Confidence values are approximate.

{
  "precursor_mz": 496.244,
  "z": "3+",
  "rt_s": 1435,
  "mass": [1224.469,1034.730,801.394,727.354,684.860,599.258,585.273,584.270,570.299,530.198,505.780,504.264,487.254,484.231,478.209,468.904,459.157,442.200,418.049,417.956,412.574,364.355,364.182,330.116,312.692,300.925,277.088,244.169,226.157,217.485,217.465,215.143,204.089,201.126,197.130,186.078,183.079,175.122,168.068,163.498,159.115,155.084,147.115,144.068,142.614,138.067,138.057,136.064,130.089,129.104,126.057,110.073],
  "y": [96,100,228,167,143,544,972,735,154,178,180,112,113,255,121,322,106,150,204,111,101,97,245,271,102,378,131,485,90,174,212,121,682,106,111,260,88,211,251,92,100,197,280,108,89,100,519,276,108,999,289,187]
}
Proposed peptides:
1. EAM(+15.99)EAVIKN(+0.98)GHDR (confidence 99%)
Share of listed intensity explained: 21%; Bond coverage: 6 of 12
Annotation: imm. H = 110.073, y1 = 175.122, b2-H2O = 183.079, b3-H2O = 330.116, y6++ = 364.182, b4-H2O = 459.157, y4 = 484.231, y9++ = 505.780, b5-H2O = 530.198, y10++ = 570.299, y5 = 599.258, y6 = 727.354

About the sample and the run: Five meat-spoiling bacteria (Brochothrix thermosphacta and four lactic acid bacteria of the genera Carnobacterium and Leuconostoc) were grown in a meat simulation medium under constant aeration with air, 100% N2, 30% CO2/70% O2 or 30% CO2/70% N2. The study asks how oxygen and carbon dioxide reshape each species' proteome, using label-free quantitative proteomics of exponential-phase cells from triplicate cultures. Sample conditions: material: bacterial cells; medium: meat simulation medium; time: exponential growth phase. The peptides result from digestion with trypsin. Acquired on Q Exactive HF-X with HCD.